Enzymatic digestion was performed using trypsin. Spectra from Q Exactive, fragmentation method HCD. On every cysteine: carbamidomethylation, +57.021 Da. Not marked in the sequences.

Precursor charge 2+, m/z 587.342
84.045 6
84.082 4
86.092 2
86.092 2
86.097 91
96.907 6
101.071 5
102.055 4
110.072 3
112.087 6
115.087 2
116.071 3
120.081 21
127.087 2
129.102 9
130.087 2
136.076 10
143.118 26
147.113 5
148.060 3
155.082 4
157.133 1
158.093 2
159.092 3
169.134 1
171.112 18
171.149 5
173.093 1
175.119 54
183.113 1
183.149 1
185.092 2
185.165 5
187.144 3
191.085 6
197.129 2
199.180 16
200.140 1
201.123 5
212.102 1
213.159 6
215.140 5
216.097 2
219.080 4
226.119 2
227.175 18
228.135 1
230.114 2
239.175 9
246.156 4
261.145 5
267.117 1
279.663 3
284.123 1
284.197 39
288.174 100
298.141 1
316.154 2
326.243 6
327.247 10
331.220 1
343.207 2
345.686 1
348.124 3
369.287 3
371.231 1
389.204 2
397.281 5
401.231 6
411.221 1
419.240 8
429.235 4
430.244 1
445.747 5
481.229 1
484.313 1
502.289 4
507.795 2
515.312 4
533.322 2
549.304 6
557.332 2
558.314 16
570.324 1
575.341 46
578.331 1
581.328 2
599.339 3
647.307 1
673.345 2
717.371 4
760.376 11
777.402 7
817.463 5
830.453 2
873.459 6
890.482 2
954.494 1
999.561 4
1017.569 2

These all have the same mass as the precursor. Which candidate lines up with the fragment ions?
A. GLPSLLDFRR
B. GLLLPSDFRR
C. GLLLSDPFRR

C

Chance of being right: 99%
Explained peaks: 86.097 -> imm(L/I); 175.119 -> y1; 575.341 -> y4; 284.197 -> b3; 143.118 -> a2; 120.081 -> imm(F); 227.175 -> int(LL); 171.112 -> b2; 558.314 -> y4-NH3; 199.180 -> int(LL-CO); 760.376 -> y6-NH3; 777.402 -> y6; 112.087 -> imm(R-NH3); 401.231 -> int(PFR); 873.459 -> y7-NH3; 397.281 -> b4; 445.747 -> y7 2+; 201.123 -> int(LS); 999.561 -> b9; 429.235 -> int(LLSD); 502.289 -> y8 2+; 369.287 -> a4; 599.339 -> b6; 890.482 -> y7; 389.204 -> y6 2+; 581.328 -> b6-H2O; 158.093 -> y1-NH3; 557.332 -> y4-H2O; 673.345 -> y5-NH3; 484.313 -> b5; 331.220 -> y2; 183.113 -> int(LS-H2O); 578.331 -> precursor-H2O 2+; 345.686 -> y5 2+